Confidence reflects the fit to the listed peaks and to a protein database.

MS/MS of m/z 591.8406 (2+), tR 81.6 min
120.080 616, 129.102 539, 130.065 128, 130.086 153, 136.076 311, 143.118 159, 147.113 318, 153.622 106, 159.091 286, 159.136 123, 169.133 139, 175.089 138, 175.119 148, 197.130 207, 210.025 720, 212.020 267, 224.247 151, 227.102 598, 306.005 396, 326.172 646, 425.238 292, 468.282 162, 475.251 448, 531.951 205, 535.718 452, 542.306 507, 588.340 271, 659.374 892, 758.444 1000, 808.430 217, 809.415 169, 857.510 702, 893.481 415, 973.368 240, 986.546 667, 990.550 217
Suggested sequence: VPEVVALGAAEK - 99%
Molecular formula: C53H91N13O17
Mass error: +0.9 ppm
Share of listed intensity explained: 57%
Bond coverage: 8 of 11
From protein: TNFAIP3-interacting protein 1 (TNIP1, Q15025)
Residues: 290-301
Order not shown by the fragments: G8-E11
Annotated peaks: {"y1": 147.113, "y5": 475.251, "y6": 588.340, "y7": 659.374, "y8": 758.444, "y9": 857.510, "y10": 986.546, "y11^2+": 542.306, "b2": 197.130, "b3": 326.172, "b4": 425.238, "y1-H2O": 129.102, "y1-NH3": 130.086, "a2": 169.133, "internal-PE": 227.102}

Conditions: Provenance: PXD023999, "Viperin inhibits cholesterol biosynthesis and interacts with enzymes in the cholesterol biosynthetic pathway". Organism: Homo sapiens. The sample: strain: HEK293T; material: cells; genotype: 3x-FLAG empty vector; treatment: anti-FLAG pull-down; extract: anti-FLAG immunoprecipitation. Protease for the digest: trypsin. These are HCD spectra acquired on Orbitrap Fusion.